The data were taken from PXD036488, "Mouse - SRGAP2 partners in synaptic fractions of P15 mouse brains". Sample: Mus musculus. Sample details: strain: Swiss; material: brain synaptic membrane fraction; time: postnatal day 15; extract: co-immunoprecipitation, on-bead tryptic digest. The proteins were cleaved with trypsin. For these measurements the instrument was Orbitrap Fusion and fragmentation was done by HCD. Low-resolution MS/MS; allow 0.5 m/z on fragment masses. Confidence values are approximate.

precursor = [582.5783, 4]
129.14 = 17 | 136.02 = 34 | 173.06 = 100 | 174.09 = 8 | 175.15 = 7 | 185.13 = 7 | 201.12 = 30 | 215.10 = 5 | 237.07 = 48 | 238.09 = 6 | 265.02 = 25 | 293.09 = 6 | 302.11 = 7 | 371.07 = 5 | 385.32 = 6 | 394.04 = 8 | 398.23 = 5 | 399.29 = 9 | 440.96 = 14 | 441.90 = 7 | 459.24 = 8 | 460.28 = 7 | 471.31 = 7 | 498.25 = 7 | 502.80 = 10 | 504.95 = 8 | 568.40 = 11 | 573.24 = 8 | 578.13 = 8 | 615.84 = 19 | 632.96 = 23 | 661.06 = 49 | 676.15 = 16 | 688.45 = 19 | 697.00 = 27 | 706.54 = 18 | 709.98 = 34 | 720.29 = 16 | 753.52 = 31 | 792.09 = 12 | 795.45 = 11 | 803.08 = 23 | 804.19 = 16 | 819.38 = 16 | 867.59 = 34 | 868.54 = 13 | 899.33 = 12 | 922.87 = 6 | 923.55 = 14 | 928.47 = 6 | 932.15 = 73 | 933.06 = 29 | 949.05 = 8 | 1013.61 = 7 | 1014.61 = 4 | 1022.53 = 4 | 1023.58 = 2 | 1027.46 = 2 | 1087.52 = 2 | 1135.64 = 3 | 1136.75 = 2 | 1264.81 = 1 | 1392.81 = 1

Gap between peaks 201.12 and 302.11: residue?
With a residue mass of 101.05, threonine (T) matches the gap of 100.99.

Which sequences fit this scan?
SLTYEEVLQELVKHKELLR (99%)

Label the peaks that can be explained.
y6 (795.45) | y6++ (398.23) | y7 (923.55) | y8 (1022.53) | y9 (1135.64) | y9++ (568.40) | y10 (1264.81) | y10++ (632.96) | y11 (1392.81) | y11++ (697.00) | y12++ (753.52) | y12+++ (502.80) | y13++ (803.08) | y14++ (867.59) | y15++ (932.15) | y16++ (1013.61) | y16+++ (676.15) | y17+++ (709.98) | b2 (201.12) | b3 (302.11) | b15++ (899.33) | y15-H2O+++ (615.84) | a2 (173.06) | parent-H2O++++ (578.13) | Y immonium (136.02) | y8 M+1 (1023.58) | y9 M+1 (1136.75)